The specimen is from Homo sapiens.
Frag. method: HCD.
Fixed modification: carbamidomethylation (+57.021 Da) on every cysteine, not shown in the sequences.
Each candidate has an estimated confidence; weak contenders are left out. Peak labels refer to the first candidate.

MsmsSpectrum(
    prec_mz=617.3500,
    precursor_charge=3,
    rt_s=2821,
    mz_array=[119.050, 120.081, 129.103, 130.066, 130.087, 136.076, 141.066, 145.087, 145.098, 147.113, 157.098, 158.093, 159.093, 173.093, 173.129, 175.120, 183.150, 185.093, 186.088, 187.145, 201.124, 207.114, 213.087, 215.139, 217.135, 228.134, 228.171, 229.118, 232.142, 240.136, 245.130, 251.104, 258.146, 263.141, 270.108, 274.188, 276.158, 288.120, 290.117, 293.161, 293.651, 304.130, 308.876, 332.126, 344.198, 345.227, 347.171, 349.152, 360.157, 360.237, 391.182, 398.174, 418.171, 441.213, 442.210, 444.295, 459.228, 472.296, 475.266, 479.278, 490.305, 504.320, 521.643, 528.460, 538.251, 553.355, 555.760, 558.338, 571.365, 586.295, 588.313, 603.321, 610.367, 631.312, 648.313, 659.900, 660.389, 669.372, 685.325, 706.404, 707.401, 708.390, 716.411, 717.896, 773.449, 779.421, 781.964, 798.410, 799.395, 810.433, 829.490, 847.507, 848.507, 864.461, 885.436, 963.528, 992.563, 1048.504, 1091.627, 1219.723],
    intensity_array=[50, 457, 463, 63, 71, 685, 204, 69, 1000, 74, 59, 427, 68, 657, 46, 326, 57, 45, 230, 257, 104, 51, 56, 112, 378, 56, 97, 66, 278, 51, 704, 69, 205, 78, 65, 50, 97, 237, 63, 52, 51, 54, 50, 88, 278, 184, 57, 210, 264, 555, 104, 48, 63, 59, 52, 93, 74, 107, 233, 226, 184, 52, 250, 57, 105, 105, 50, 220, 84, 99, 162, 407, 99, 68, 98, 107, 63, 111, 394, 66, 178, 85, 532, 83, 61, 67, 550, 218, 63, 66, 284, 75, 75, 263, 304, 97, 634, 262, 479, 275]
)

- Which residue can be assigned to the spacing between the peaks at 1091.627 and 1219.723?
  The distance between the peaks is 128.096, which fits the residue mass of lysine (K), 128.095.

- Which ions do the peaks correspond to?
  - y_1 +K, 147.113
- y_3 +GR, 360.237
- y_4 +D, 475.266
- y_5 +Q, 603.321
- y_6 +L, 716.411
- y_7 +L, 829.490
- y_8 +Y, 992.563
- y_9 +V, 1091.627
- y_10 +K, 1219.723
- y_10²⁺, 610.367
- y_11²⁺ +V, 659.900
- y_13²⁺ +PF, 781.964
- y_13³⁺, 521.643
- b_2 +TA, 173.093
- b_3 +D, 288.120
- b_6 +PFV, 631.312
- y_1-H2O, 129.103
- y_1-NH3, 130.087
- y_5-NH3, 586.295
- y_5-H2O²⁺, 293.161
- y_5-NH3²⁺, 293.651
- y_13-NH3²⁺, 773.449
- b_3-H2O, 270.108
- a_2, 145.098
- internal DP-CO, 185.093
- internal DP, 213.087
- internal PF-CO, 217.135
- internal VK, 228.171
- internal PF, 245.130
- internal VY, 263.141
- internal PFV, 344.198
- internal DPF, 360.157
- internal DPFV, 459.228
- internal PFVK, 472.296
- internal VKVY, 490.305
- internal KVYL, 504.320
- internal PFVKV, 571.365
- imm F, 120.081
- imm Y, 136.076

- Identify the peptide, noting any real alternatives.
  TADPFVKVYLLQDGRK, 0.90